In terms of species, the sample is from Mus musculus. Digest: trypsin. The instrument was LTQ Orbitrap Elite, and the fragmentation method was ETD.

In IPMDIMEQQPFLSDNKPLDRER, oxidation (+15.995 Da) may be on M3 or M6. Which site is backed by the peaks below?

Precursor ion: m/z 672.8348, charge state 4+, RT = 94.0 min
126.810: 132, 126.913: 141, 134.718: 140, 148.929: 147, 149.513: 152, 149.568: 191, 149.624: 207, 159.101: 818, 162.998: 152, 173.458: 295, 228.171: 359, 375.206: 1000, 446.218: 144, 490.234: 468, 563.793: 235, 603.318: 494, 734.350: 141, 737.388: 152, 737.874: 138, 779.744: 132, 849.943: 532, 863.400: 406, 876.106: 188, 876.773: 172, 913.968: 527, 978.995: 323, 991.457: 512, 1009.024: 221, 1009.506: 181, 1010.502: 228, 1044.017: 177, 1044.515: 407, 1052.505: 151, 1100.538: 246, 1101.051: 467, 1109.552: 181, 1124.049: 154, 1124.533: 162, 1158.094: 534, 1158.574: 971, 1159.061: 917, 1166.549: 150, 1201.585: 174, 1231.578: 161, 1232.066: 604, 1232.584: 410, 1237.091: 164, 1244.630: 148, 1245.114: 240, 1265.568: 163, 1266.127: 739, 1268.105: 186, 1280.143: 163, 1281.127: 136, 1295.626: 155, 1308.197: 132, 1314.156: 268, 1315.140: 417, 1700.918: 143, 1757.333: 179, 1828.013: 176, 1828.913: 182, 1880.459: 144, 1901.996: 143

The peptide is IPM(ox)DIMEQQPFLSDNKPLDRER; the site is M3. Evidence: c3 at 375.206, c4 at 490.234 and c5 at 603.318. Fits M3. Does not fit M6.

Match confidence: confident
Peak labels:
- z1, 159.101
- c2, 228.171
- c3, 375.206
- c4, 490.234
- z9++, 563.793
- c5, 603.318
- c6, 734.350
- z12++, 737.388
- z14++, 849.943
- c7, 863.400
- z15++, 913.968
- c8, 991.457
- c17++, 1009.506
- z17++, 1044.017
- z17++ 13C, 1044.515
- z18++, 1100.538
- c20++, 1201.585
- z20++, 1231.578
- c21++, 1266.127